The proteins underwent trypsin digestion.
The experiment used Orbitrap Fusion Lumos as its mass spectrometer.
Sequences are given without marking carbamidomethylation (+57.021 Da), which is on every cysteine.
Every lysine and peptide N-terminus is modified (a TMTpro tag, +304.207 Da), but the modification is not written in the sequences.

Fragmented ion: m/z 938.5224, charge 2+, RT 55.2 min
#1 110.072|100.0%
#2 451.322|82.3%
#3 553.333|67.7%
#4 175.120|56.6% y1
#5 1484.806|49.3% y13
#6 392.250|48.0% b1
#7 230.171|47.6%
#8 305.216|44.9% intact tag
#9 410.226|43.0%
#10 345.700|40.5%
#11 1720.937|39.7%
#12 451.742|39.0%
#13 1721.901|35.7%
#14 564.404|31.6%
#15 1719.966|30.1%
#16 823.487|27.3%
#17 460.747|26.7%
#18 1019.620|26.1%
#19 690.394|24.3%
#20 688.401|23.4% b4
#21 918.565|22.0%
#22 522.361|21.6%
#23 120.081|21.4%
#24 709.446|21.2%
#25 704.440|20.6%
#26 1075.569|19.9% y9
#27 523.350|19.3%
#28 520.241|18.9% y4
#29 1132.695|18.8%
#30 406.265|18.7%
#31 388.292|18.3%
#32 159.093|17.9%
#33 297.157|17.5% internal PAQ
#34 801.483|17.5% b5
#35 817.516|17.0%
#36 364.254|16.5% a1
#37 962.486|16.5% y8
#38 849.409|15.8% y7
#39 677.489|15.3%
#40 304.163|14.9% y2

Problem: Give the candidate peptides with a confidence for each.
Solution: SPAQILISLESEER
Certainty: firm, 99%
Alternatives: none close

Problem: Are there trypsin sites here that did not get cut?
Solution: No.

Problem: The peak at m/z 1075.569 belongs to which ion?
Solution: That peak, m/z 1075.569, is y9: the last 9 residues (LISLESEER), charge 1+.

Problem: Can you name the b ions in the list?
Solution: b1, b4 and b5.

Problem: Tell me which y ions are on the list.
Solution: y1, y2, y4, y7, y8, y9 and y13.